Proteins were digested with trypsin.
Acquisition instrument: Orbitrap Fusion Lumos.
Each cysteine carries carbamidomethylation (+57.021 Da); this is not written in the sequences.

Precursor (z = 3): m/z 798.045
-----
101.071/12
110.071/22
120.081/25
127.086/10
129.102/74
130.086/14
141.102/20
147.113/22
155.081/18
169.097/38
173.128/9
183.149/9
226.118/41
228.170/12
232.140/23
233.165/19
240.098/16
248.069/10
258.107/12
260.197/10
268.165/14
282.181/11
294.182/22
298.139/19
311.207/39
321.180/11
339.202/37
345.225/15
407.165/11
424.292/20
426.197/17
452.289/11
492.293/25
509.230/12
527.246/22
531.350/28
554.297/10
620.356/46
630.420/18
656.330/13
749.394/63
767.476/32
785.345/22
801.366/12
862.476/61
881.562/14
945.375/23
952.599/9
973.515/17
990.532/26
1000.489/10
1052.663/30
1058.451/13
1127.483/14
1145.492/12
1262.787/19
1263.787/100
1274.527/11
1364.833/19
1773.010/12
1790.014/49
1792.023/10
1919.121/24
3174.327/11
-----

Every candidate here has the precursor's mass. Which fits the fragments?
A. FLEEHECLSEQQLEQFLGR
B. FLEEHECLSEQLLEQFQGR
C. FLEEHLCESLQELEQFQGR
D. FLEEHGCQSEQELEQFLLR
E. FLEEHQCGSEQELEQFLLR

FLEEHECLSEQQLEQFLGR (A). Matched b and y ions by option: 12 for A, 7 for B, 3 for C, 0 for D and 0 for E.

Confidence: 99%
Peak identities:
101.071 imm. Q
110.071 imm. H
120.081 imm. F
232.140 y_2
233.165 a_2
345.225 y_3
492.293 y_4
620.356 y_5
749.394 y_6
785.345 b_6
862.476 y_7
945.375 b_7
973.515 y_8-17
990.532 y_8
1058.451 b_8
1127.483 b_9-18
1145.492 b_9
1274.527 b_10